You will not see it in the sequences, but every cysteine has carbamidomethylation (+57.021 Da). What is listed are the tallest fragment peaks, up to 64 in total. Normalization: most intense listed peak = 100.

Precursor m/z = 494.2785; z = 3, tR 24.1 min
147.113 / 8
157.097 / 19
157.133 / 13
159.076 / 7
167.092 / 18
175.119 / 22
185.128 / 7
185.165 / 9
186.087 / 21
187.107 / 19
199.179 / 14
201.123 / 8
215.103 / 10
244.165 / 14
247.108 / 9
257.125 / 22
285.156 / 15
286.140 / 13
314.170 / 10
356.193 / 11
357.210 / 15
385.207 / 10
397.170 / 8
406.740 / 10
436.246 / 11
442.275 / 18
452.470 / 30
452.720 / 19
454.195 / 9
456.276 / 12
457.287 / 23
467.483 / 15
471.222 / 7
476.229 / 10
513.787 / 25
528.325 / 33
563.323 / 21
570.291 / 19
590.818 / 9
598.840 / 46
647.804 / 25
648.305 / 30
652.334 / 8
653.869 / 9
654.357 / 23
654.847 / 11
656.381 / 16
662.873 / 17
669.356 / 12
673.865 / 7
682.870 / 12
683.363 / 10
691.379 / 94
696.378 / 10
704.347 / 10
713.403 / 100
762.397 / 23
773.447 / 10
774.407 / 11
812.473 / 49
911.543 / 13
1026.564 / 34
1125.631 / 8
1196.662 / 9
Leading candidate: VGQAVDVVGQAGRPK
Match probability: 0.99
Modified residues: none; Calculated monoisotopic mass: 1479.8158 Da; Intensity explained: 67%; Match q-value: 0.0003; Observed mass: 1479.814 Da
Annotated peaks: y1 147.113; b2 157.097; internal-GQ 186.087; internal-VD-CO 187.107; internal-VD 215.103; y2 244.165; internal-GQA 257.125; b3 285.156; internal-AVD 286.140; internal-VDV 314.170; b4 356.193; y7^2+ 357.210; internal-AVDV 385.207; y8^2+ 406.740; y9^2+ 456.276; y4 457.287; y10^2+ 513.787; y5 528.325; y11^2+ 563.323; b6 570.291; y12^2+ 598.840; b7-NH3 652.334; y13-H2O^2+ 653.869; y13-NH3^2+ 654.357; y6 656.381; y13^2+ 662.873; b7 669.356; y14-NH3^2+ 682.870; y14^2+ 691.379; y7-NH3 696.378; y7 713.403; y8 812.473; y9 911.543; y10 1026.564; y11 1125.631; y12 1196.662

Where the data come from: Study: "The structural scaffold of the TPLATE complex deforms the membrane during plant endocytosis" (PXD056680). Biological source: Arabidopsis thaliana. The peptides come from proteins digested with trypsin.